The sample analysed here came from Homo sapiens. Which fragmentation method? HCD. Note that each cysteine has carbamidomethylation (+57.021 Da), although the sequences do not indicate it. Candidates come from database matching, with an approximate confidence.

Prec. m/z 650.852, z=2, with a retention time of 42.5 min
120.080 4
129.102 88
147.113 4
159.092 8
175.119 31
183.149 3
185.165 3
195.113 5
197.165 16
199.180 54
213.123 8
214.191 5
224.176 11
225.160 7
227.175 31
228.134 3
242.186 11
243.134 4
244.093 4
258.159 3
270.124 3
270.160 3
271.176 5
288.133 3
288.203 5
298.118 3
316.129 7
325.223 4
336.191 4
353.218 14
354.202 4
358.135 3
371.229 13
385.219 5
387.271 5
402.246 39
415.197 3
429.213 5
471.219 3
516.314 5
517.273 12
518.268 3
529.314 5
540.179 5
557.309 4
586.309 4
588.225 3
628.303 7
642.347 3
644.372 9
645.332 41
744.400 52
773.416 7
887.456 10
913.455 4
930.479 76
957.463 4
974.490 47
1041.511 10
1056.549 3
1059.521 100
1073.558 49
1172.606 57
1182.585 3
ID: KLEWVQDNIR
Match probability: 99%
Modifications: none
Elemental formula: C58H93N17O17
Matched intensity: 59%
Neutral mass: 1299.689 Da
Fragment annotation:
120.080 4 unassigned
129.102 88 unassigned
147.113 4 unassigned
159.092 8 imm W
175.119 31 y1
183.149 3 unassigned
185.165 3 unassigned
195.113 5 unassigned
197.165 16 unassigned
199.180 54 unassigned
213.123 8 unassigned
214.191 5 a2
224.176 11 b2-H2O
225.160 7 b2-NH3
227.175 31 unassigned
228.134 3 internal-VQ
242.186 11 b2
243.134 4 internal-LE
244.093 4 internal-QD
258.159 3 unassigned
270.124 3 unassigned
270.160 3 unassigned
271.176 5 y2-NH3
288.133 3 internal-EW-CO
288.203 5 y2
298.118 3 internal-EW-H2O
316.129 7 internal-EW
325.223 4 unassigned
336.191 4 unassigned
353.218 14 b3-H2O
354.202 4 b3-NH3
358.135 3 internal-QDN
371.229 13 b3
385.219 5 y3-NH3
387.271 5 unassigned
402.246 39 y3
415.197 3 internal-EWV
429.213 5 internal-LEW
471.219 3 internal-QDNI
516.314 5 unassigned
517.273 12 y4
518.268 3 unassigned
529.314 5 a4
540.179 5 unassigned
557.309 4 b4
586.309 4 unassigned
588.225 3 unassigned
628.303 7 y5-NH3
642.347 3 parent-NH3++
644.372 9 unassigned
645.332 41 y5
744.400 52 y6
773.416 7 unassigned
887.456 10 unassigned
913.455 4 y7-NH3
930.479 76 y7
957.463 4 unassigned
974.490 47 unassigned
1041.511 10 y8-H2O
1056.549 3 unassigned
1059.521 100 y8
1073.558 49 unassigned
1172.606 57 y9
1182.585 3 unassigned